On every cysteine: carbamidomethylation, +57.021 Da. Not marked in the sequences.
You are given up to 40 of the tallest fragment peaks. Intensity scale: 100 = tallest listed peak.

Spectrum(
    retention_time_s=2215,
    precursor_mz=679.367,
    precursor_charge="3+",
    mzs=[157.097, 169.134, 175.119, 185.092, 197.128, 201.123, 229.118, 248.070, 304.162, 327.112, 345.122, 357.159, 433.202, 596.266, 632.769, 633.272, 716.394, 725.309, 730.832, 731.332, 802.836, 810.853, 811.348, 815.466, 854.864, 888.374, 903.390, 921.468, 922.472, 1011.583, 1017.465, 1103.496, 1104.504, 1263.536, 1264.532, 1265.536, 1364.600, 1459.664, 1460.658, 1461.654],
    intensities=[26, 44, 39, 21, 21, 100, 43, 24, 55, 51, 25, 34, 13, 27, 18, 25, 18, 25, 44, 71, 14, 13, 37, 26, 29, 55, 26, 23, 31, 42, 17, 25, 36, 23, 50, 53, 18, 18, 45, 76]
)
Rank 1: KQDKYSM[+15.9949]KPVVAVLEER
Conf.: 90%
Bond coverage: 6 of 16 | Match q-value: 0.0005 | Measured neutral mass: 2035.079 Da | Order taken from the database: K1-K8, P9-V10, A12-L14
Matched peaks:
y2: 304.162
y9: 1011.583
y1: 175.119
y7: 815.466
y6: 716.394
y3: 433.202

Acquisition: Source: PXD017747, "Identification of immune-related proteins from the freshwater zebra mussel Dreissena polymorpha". Organism: Dreissena polymorpha. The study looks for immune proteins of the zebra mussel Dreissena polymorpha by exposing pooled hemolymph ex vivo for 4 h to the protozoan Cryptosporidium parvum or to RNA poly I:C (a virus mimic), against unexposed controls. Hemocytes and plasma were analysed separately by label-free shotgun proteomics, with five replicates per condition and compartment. enzyme=trypsin. The experiment used Q Exactive HF as its mass spectrometer.